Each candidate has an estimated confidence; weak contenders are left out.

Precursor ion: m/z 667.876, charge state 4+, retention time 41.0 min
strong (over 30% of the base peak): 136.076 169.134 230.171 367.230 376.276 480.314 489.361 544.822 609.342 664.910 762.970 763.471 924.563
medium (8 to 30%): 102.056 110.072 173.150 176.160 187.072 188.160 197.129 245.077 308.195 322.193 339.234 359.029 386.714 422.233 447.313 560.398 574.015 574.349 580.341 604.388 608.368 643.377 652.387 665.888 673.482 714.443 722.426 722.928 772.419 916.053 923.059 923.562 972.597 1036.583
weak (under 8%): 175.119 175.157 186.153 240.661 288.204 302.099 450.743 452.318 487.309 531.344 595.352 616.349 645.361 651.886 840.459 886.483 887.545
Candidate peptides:
1) [TMT6plex]-HLYEAGEDPVLSRPATVDLK[TMT6plex] (confidence 0.99)
Mods: a TMT 6/10/11-plex tag on the N-terminus and a TMT 6/10/11-plex tag on K20 | Elemental formula: C114[13C]8H196N28[15N]2O36 | Calculated monoisotopic mass: 2667.4638 Da | Organism: Mus musculus | Order not shown by the fragments: E7-D8, S12-R13, P14-V17
Annotation: immonium E at 102.056 | immonium H at 110.072 | immonium Y at 136.076 | int(PV-CO) at 169.134 | int(GE) at 187.072 | int(PV) at 197.129 | cleaved tag at 230.171 | b2^2 at 240.661 | int(ED) at 245.077 | int(GED) at 302.099 | b3^2 at 322.193 | a1 at 339.234 | b1 at 367.230 | y1 at 376.276 | b4^2 at 386.714 | b5^2 at 422.233 | b6^2 at 450.743 | a2 at 452.318 | b2 at 480.314 | y2 at 489.361 | y3 at 604.388 | y9^2 at 608.368 | y15^3 at 609.342 | b3 at 643.377 | y10^2 at 664.910 | y11^2 at 714.443 | y12^2 at 762.970 | y12^2 isotope at 763.471 | b4 at 772.419 | y7 at 972.597

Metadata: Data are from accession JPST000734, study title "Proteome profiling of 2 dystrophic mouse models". Source organism: Mus musculus. Digested with trypsin. For these measurements the instrument was Q Exactive and fragmentation was done by HCD.